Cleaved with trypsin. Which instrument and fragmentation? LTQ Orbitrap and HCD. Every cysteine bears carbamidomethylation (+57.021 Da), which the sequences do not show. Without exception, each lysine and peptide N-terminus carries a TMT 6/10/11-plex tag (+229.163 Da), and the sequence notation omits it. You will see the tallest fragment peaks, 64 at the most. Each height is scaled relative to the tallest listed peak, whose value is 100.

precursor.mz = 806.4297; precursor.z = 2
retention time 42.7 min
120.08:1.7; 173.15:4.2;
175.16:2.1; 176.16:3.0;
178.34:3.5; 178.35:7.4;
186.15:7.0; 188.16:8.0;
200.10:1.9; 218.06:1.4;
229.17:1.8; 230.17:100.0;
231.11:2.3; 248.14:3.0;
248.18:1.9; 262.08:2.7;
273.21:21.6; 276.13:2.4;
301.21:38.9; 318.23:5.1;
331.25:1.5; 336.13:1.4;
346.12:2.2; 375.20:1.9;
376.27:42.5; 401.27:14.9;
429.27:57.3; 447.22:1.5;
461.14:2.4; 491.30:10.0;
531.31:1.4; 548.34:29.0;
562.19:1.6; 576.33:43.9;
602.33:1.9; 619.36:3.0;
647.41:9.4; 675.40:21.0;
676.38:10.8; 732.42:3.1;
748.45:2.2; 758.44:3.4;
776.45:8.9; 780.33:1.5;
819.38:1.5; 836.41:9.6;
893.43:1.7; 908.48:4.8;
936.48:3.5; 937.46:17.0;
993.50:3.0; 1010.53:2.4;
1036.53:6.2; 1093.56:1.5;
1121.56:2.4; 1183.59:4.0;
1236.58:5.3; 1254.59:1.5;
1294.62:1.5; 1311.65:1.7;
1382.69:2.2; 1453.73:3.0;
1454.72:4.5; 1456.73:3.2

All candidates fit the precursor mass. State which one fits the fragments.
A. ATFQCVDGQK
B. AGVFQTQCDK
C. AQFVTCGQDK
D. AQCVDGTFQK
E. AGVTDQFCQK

C (AQFVTCGQDK). Matches among the b and y ions: 6 for A, 7 for B, 18 for C, 6 for D and 4 for E.

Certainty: confident, 99%
Fragment assignments: y1 (376.27), y2 (491.30), y3 (619.36), y4 (676.38), y5 (836.41), y6 (937.46), y7 (1036.53), y8 (1183.59), y9 (1311.65), b1 (301.21), b2 (429.27), b3 (576.33), b4 (675.40), b5 (776.45), b6 (936.48), b7 (993.50), b8 (1121.56), b9 (1236.58), y3-NH3 (602.33), y5-NH3 (819.38), y9-NH3 (1294.62), b5-H2O (758.44), a1 (273.21), a2 (401.27), a3 (548.34), a4 (647.41), a5 (748.45), a6 (908.48), a8 (1093.56), int. CG (218.06), int. QF-CO (248.14), int. TC (262.08), int. QF (276.13), int. CGQ (346.12), int. QFV (375.20), int. CGQD (461.14), imm F (120.08), cleaved tag (230.17)